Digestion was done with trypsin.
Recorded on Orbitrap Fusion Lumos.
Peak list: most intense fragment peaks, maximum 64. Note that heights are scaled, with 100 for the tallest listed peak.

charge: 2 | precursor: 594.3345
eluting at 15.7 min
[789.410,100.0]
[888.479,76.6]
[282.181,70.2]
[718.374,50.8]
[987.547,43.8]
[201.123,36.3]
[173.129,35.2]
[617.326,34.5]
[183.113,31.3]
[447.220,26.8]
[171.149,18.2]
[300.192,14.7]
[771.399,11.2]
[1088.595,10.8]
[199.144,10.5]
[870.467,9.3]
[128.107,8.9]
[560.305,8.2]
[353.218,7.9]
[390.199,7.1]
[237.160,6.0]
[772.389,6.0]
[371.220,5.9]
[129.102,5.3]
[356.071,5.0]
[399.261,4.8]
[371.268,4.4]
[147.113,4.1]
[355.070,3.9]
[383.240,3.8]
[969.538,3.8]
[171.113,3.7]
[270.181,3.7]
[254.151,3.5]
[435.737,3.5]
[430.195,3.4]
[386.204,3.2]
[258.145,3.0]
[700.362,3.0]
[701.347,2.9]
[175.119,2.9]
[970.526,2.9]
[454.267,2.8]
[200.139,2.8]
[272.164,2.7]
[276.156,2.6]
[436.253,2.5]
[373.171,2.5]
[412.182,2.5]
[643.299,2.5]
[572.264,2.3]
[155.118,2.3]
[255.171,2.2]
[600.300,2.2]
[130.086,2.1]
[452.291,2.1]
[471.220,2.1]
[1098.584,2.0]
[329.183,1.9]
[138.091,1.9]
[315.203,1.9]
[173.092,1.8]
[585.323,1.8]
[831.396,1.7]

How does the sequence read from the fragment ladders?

With a charge of 2+, the precursor at m/z 594.3345 amounts to 1186.654 Da as a neutral molecule.

Stepping through the y ions from the C-terminus, beginning from water plus a proton (19.018):
y1 147.113: +128.095 = K
y2 276.156: +129.043 = E
y3 390.199: +114.043 = N
y4 447.220: +57.021 = G
y5 560.305: +113.085 = L/I
y6 617.326: +57.021 = G
y7 718.374: +101.048 = T
y8 789.410: +71.036 = A
y9 888.479: +99.069 = V
y10 987.547: +99.068 = V
y11 1088.595: +101.048 = T
Difference between MH+ and the last y ion: 99.07 = V

Start at 1.007 (a proton) and follow the b series from the N-terminus:
b2 201.123: +200.116 = tentatively L/I + S, or T + V, order unknown
b3 300.192: +99.069 = V
b4 399.261: +99.069 = V

Peptide match VTVVATGIGNEK; calc. mass 1186.656 Da. These steps cannot tell L from I.

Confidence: confident, 99%
Peak labels:
ion	m/z
y1-H2O	129.102
y1-NH3	130.086
y1	147.113
int VA	171.113
int VV-CO	171.149
int AT	173.092
a2	173.129
b2-H2O	183.113
int VV	199.144
b2	201.123
y2-H2O	258.145
int VVA	270.181
y2	276.156
b3-H2O	282.181
b3	300.192
int VATG	329.183
a4	371.268
y3-NH3	373.171
y8-H2O^2	386.204
y3	390.199
b4	399.261
y4-NH3	430.195
y9-H2O^2	435.737
y4	447.220
b5-H2O	452.291
y5	560.305
y6-NH3	600.300
y6	617.326
y7-H2O	700.362
y7-NH3	701.347
y7	718.374
y8-H2O	771.399
y8-NH3	772.389
y8	789.410
y9-H2O	870.467
y9	888.479
y10-H2O	969.538
y10-NH3	970.526
y10	987.547
y11	1088.595